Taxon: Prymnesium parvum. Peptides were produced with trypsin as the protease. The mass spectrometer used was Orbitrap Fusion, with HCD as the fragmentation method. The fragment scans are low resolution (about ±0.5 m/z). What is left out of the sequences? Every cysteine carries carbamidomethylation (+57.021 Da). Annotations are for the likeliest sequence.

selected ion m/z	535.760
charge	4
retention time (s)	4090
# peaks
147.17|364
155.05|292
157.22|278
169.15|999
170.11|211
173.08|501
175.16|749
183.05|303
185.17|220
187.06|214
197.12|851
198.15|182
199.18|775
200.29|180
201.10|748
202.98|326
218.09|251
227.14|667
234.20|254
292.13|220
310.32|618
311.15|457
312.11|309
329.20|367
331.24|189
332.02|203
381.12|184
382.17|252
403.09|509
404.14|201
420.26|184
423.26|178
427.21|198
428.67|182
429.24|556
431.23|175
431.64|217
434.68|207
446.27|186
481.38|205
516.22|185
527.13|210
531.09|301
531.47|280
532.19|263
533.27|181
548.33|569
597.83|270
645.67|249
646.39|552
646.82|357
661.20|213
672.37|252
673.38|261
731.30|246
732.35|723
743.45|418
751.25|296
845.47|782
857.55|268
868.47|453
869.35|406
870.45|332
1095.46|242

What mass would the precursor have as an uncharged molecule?
It is 2139.011 Da, since (m/z − 1.00728) × 4 gives that value.

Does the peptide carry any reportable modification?
No.

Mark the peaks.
{"y1": 147.17, "a2": 175.16, "b2": 202.98, "y2": 218.09, "b4": 403.09, "y11^3": 431.23, "y7^2": 434.68, "b5": 531.09, "y11^2": 645.67, "y17^3": 646.82, "y6": 731.30, "b7": 751.25, "y7": 868.47}

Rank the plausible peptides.
AMAEQYGVPVILHTDHCAK, high

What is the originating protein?
fructose-bisphosphate aldolase (AB1Y20_009884, A0AB34K6M5), residues 151 to 169.

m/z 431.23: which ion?
m/z 431.23, ion y11^3, the last 11 residues (PVILHTDHCAK), charge 3+.